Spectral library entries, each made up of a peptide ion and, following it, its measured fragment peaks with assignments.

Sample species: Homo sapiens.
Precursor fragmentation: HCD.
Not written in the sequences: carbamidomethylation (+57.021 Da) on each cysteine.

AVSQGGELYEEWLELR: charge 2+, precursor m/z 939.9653
-----
[132.557 5]
[143.119 27] (a2)
[154.959 5]
[163.184 6]
[171.113 15] (b2)
[178.675 5]
[185.076 6]
[187.107 8] (VS internal)
[196.555 6]
[204.884 5]
[216.097 29] (SQ internal)
[244.093 12] (GGE internal)
[272.277 8]
[288.203 15] (y2)
[317.987 7]
[373.206 10]
[417.246 16] (y3)
[585.189 9]
[716.408 18] (y5)
[747.975 9]
[794.439 14]
[795.439 32]
[974.492 38] (y7)
[1045.473 11]
[1137.558 88] (y8)
[1250.634 48] (y9)
[1436.697 42] (y11)
[1493.718 100] (y12)
[1514.427 13]
[1862.746 11]
-----
P(correct): 99%

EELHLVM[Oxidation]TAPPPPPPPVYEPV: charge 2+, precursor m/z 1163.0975
-----
[110.071 14] (Imm-H)
[126.055 13]
[167.118 13]
[169.134 9]
[195.113 20]
[197.129 9] (y2-H2O)
[209.093 7]
[213.124 9]
[215.139 100] (y2)
[264.171 10]
[292.166 8] (PPP internal)
[293.114 7]
[294.182 14] (PPV internal)
[310.176 13]
[360.192 7] (PVY internal)
[361.224 11]
[363.239 13]
[391.234 22] (PPPV internal)
[429.250 10]
[457.245 22] (PPVY internal)
[458.273 6]
[460.292 10]
[463.229 8]
[481.242 8] (a4)
[485.239 6]
[488.286 11] (PPPPV internal)
[489.234 17] (y4-H2O)
[491.225 15] (b4-H2O)
[509.235 31] (b4)
[511.753 12]
[520.758 9]
[526.302 10]
[554.297 16] (PPPVY internal)
[558.293 13]
[569.283 10] (b10^2)
[585.341 12] (PPPPPV internal)
[586.288 48] (PPVYE internal)
[594.325 15] (a5)
[604.310 11] (b5-H2O)
[622.320 36] (b5)
[651.351 11] (PPPPVY internal)
[655.345 9]
[683.340 35] (PPPVYE internal)
[693.383 6]
[703.366 12] (y6)
[720.409 6]
[721.388 26] (b6)
[748.404 9]
[752.399 9]
[780.394 22]
[781.384 6]
[800.419 25] (y7)
[868.422 9] (b7)
[877.447 14]
[897.454 23]
[898.477 6]
[933.451 7]
[951.441 10]
[969.453 7]
[994.501 17]
[1004.487 6]
[1022.476 17]
[1040.486 21]
[1091.575 7] (y10)
-----
P(correct): 99%

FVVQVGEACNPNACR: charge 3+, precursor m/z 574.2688
-----
[120.081 33] (Imm-F)
[129.102 2]
[133.043 18] (Imm-C(cam))
[136.076 2]
[159.078 2] (GE-CO internal)
[159.091 27]
[175.119 11] (y1)
[181.139 2]
[183.113 5]
[184.072 2]
[185.165 4]
[187.071 10] (GE internal)
[187.086 2]
[200.139 5] (VQ-CO internal)
[201.124 4]
[211.108 3]
[212.102 7] (NP internal)
[219.149 41] (a2)
[227.176 4]
[228.134 21] (VQ internal)
[229.118 6]
[232.075 4] (AC internal)
[244.108 3]
[247.112 8]
[247.144 34] (b2)
[258.108 7] (GEA internal)
[275.082 6] (CN internal)
[286.140 2] (VGE internal)
[300.632 3] (y5-NH3^2)
[304.096 2]
[309.145 28] (y5^2)
[327.203 7] (VVQ internal)
[335.149 5] (y2)
[346.213 7] (b3)
[349.139 11]
[363.241 2]
[405.230 7]
[406.186 14] (y3)
[416.157 9]
[428.287 3]
[474.272 13] (b4)
[480.745 2]
[489.259 4]
[503.203 6] (y4-NH3)
[504.299 5]
[520.230 18] (y4)
[531.196 4]
[545.345 2]
[556.313 4] (b5-NH3)
[600.254 7] (y5-NH3)
[603.376 6]
[617.282 100] (y5)
[635.336 16]
[679.294 2] (y12-H2O^2)
[731.323 20] (y6)
[734.409 6]
[759.402 6] (b7)
[791.427 23]
[807.399 7]
[830.441 4] (b8)
[891.358 6] (y7)
[962.394 4] (y8)
[1131.408 2]
[1148.455 6] (y10)
-----
P(correct): 99%